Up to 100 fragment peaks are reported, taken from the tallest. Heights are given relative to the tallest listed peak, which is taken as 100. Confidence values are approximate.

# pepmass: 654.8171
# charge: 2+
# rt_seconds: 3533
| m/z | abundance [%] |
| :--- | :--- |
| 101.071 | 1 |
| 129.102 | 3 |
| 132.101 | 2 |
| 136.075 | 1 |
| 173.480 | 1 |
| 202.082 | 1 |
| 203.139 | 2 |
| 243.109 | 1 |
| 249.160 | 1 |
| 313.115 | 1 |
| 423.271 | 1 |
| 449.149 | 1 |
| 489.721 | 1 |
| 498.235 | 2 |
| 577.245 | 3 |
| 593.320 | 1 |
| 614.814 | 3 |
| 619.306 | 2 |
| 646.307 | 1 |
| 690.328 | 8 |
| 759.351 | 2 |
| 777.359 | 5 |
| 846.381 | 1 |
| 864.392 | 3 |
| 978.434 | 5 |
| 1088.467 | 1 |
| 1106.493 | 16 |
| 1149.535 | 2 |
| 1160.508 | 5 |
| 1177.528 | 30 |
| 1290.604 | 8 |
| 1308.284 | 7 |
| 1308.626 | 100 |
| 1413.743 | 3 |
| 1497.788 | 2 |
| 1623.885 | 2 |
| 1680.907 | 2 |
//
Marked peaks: y1+ +I = 132.101, y2+ +A = 203.139, y6+ = 619.306, b4+ = 577.245, b5+ +L = 690.328, b6+ +S = 777.359, b7+ +S = 864.392, b8+ +N = 978.434, b8++ = 489.721, b9+ +Q = 1106.493, b10+ +A = 1177.528, b6-H2O+ = 759.351, b7-H2O+ = 846.381, b10-NH3+ = 1160.508, a10+ = 1149.535, precursor-NH3++ = 646.307, precursor+ = 1308.626, internal-M[Oxidation]WD = 449.149, imm(Q) = 101.071
Match: KM[Oxidation]WDLSSNQAI (secure)
Modifications: oxidation on M2; Formula: C56H89N15O19S; Cleavages seen: 7 of 10; Source protein: mRNA export factor RAE1 (RAE1, P78406); Location: 111-121; Species: Homo sapiens

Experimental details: Sample source (organism): Homo sapiens. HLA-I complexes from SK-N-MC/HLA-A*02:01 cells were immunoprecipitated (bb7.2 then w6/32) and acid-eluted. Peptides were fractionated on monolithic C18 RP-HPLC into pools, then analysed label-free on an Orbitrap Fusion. Sample details: run type: fraction series; strain: SK-N-MC expressing HLA-A*02:01; material: cells; health: Ewing sarcoma; treatment: untreated; extract: HLA class I peptides (bb7.2 immunoprecipitation); fraction: 2. No protease digestion was performed before the peptides were measured. Mass spectrometer: Orbitrap Fusion.